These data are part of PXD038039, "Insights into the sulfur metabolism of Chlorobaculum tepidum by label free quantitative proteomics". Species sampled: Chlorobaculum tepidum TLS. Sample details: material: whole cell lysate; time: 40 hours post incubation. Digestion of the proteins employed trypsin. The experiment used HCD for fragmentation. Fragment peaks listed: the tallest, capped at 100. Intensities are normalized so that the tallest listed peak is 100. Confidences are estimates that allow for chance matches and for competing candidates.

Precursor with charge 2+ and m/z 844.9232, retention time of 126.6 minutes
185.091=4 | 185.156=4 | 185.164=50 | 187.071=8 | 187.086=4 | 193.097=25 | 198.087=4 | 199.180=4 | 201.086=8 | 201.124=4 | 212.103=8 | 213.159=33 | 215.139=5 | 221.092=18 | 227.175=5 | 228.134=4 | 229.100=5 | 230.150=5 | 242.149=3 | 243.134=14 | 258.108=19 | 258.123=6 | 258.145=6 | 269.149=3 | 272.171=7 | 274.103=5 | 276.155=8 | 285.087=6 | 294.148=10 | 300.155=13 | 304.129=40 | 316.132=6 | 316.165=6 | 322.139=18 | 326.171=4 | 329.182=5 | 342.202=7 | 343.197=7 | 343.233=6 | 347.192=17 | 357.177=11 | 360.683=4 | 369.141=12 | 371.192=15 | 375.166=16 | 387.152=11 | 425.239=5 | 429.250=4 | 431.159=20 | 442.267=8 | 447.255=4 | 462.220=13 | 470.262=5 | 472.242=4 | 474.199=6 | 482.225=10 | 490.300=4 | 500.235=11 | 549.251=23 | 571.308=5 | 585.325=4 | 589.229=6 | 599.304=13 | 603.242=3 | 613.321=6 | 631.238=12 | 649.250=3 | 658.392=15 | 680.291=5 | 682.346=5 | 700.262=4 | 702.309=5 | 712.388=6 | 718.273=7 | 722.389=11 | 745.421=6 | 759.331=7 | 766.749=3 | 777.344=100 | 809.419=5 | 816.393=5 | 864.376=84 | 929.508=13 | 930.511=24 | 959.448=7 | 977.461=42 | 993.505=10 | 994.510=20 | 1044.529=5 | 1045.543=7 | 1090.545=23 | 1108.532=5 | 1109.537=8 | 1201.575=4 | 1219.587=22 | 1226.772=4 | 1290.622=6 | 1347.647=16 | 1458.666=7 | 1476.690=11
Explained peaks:
mz,ion
276.155,y2 +EK
347.192,y3 +A
462.220,y4 +D
549.251,y5 +S
680.291,y6 +M
777.344,y7 +P
864.376,y8 +S
977.461,y9 +L
1090.545,y10 +L
1219.587,y11 +E
1290.622,y12 +A
1347.647,y13 +G
1476.690,y14 +E
213.159,b2 +VL
342.202,b3 +E
470.262,b5 +GA
599.304,b6 +E
712.388,b7 +L
258.145,y2-H2O
329.182,y3-H2O
759.331,y7-H2O
959.448,y9-H2O
1201.575,y11-H2O
1458.666,y14-H2O
185.164,a2
442.267,a5
571.308,a6
185.091,SP internal
187.071,EG internal
199.180,LL-CO internal
201.086,AE internal
201.124,LS internal
215.139,LE-CO internal
227.175,LL internal
229.100,PM internal
243.134,LE internal
258.108,EGA internal
274.103,SDA internal
300.155,LEG internal
316.132,SPM internal
371.192,LEGA internal
387.152,EGAE internal
431.159,PMSD internal
631.238,PMSDAE internal
Possible sequences: {"VLEGAELLSPMSDAEK": "99%"}
Modifications: none
Elemental formula: C72H121N17O27S
Precursor mass error: -1.2 ppm
Backbone bonds with an ion: 13 of 15
Species: Chlorobaculum tepidum
Probably mixed in: GYTAWDPSSPAFLM(ox)K, 2+, precursor 843.89. Ions: b2 221.092, y2 294.148, b3 322.139, y6 722.389, y7 809.419, y9 993.505, y10 1108.532